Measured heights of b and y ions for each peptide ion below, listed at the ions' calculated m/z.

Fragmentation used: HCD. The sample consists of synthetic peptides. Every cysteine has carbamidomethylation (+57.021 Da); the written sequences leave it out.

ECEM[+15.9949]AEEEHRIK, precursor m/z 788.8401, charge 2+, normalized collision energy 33
290.081; 18.53 [b2]
416.298; 42.90 [y3]
419.123; 28.25 [b3]
553.357; 89.06 [y4]
644.304; 24.05 [y10(2+)]
682.399; 21.39 [y5]
715.787; 22.29 [b11(2+)]
724.319; 24.57 [y11(2+)]
811.442; 81.05 [y6]
940.485; 62.79 [y7]
1011.522; 100.00 [y8]

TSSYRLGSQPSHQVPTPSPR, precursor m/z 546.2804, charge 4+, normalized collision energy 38
175.119; 7.76 [y1]
189.087; 15.81 [b2]
228.632; 8.18 [y4(2+)]
272.172; 9.57 [y2]
327.682; 3.95 [y6(2+)]
359.204; 6.26 [y3]
383.198; 1.13 [b7(2+)]
456.257; 53.96 [y4]
477.232; 1.35 [b13(3+)]
492.251; 1.46 [y14(3+)]
509.775; 4.18 [y9(2+)]
582.786; 2.37 [b11(2+)]
595.283; 2.26 [b5]
601.817; 2.96 [y11(2+)]
636.334; 16.75 [y17(3+)]
654.357; 100.00 [y6]
694.356; 4.68 [y19(3+)]
715.345; 10.32 [b13(2+)]
753.425; 21.77 [y7]
764.879; 3.59 [b14(2+)]
765.389; 5.24 [b7]
852.421; 2.58 [b8]
881.484; 12.04 [y8]
980.480; 3.65 [b9]
1018.543; 3.16 [y9]
1164.564; 2.52 [b11]
1202.628; 1.26 [y11]
1301.623; 1.64 [b12]

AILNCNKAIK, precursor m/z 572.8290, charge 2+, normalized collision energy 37
147.113; 86.04 [y1]
185.128; 100.00 [b2]
260.197; 19.48 [y2]
298.213; 6.65 [b3]
331.234; 18.49 [y3]
367.205; 6.99 [y6(2+)]
412.255; 5.26 [b4]
424.226; 18.46 [y7(2+)]
459.329; 13.89 [y4]
480.768; 22.61 [y8(2+)]
537.310; 10.00 [y9(2+)]
733.403; 38.31 [y6]
814.424; 26.32 [b7]
847.445; 63.43 [y7]
885.461; 13.53 [b8]
960.530; 57.08 [y8]

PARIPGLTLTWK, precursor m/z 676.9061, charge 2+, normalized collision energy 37
147.113; 84.18 [y1]
169.097; 6.67 [b2]
296.682; 4.53 [b6(2+)]
325.198; 57.08 [b3]
333.192; 100.00 [y2]
353.224; 13.78 [b7(2+)]
403.748; 45.90 [b8(2+)]
434.240; 48.97 [y3]
438.282; 32.03 [b4]
460.290; 9.58 [b9(2+)]
510.814; 9.66 [b10(2+)]
535.335; 5.44 [b5]
547.324; 11.98 [y4]
592.357; 19.69 [b6]
603.853; 1.55 [b11(2+)]
628.380; 2.04 [y11(2+)]
648.372; 5.39 [y5]
705.441; 54.69 [b7]
761.456; 3.48 [y6]
806.488; 85.06 [b8]
818.477; 3.75 [y7]
915.530; 17.53 [y8]
919.572; 47.29 [b9]
1020.620; 63.72 [b10]
1028.614; 3.19 [y9]
1184.715; 2.04 [y10]
1206.699; 12.01 [b11]
1255.752; 1.77 [y11]

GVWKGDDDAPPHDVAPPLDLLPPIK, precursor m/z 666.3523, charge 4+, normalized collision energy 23
147.113; 1.62 [y1]
157.097; 0.27 [b2]
260.197; 0.59 [y2]
284.197; 0.97 [y5(2+)]
340.739; 0.79 [y6(2+)]
357.250; 1.33 [y3]
398.252; 1.16 [y7(2+)]
454.302; 45.85 [y4]
471.271; 0.67 [b4]
472.709; 0.63 [b9(2+)]
497.228; 0.77 [b14(3+)]
520.907; 3.88 [b15(3+)]
521.235; 3.24 [b10(2+)]
551.847; 13.98 [y10(2+)]
553.258; 10.63 [b16(3+)]
567.386; 13.22 [y5]
585.609; 2.06 [b17(3+)]
597.345; 0.63 [y17(3+)]
623.304; 1.59 [b18(3+)]
661.646; 3.95 [b19(3+)]
680.471; 7.24 [y6]
695.805; 1.60 [b13(2+)]
699.341; 1.15 [b20(3+)]
737.036; 0.65 [b21(3+)]
745.339; 6.53 [b14(2+)]
780.857; 100.00 [b15(2+)]
795.497; 30.18 [y7]
801.737; 1.07 [b23(3+)]
829.384; 6.93 [b16(2+)]
859.996; 0.86 [y16(2+)]
873.374; 2.33 [b8]
908.582; 6.68 [y8]
934.452; 5.69 [b18(2+)]
944.411; 2.05 [b9]
991.966; 26.86 [b19(2+)]
1005.634; 6.88 [y9]
1048.508; 7.95 [b20(2+)]
1105.050; 0.81 [b21(2+)]
1560.708; 0.92 [b15]

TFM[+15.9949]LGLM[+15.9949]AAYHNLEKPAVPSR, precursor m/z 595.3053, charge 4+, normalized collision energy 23
175.119; 0.61 [y1]
249.123; 23.38 [b2]
313.685; 12.00 [y6(2+)]
359.204; 3.27 [y3]
377.732; 1.71 [y7(2+)]
396.159; 12.43 [b3]
416.567; 0.68 [y11(3+)]
458.272; 0.89 [y4]
494.600; 0.72 [y13(3+)]
509.243; 4.12 [b4]
518.279; 2.58 [y14(3+)]
529.309; 0.72 [y5]
555.817; 2.06 [y10(2+)]
566.264; 0.95 [b5]
567.291; 7.88 [y15(3+)]
604.986; 6.09 [y16(3+)]
623.993; 43.70 [y17(3+)]
626.362; 12.83 [y6]
661.688; 43.26 [y18(3+)]
674.006; 0.90 [b18(3+)]
679.348; 2.09 [b6]
705.878; 5.53 [y12(2+)]
710.699; 100.00 [y19(3+)]
741.397; 2.83 [y13(2+)]
759.722; 1.96 [y20(3+)]
776.915; 8.34 [y14(2+)]
850.433; 4.79 [y15(2+)]
897.421; 0.98 [b8]
906.975; 0.82 [y16(2+)]
935.486; 5.04 [y17(2+)]

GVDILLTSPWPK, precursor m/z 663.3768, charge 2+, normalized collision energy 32
147.113; 20.79 [y1]
157.097; 29.71 [b2]
244.166; 72.31 [y2]
272.124; 100.00 [b3]
385.208; 44.51 [b4]
430.245; 9.44 [y3]
498.292; 18.40 [b5]
527.298; 44.43 [y4]
611.376; 3.57 [b6]
614.330; 37.89 [y5]
712.424; 1.35 [b7]
715.377; 67.43 [y6]
828.461; 91.55 [y7]
941.545; 79.05 [y8]
1054.630; 8.91 [y9]
1169.656; 18.54 [y10]
1179.641; 2.00 [b11]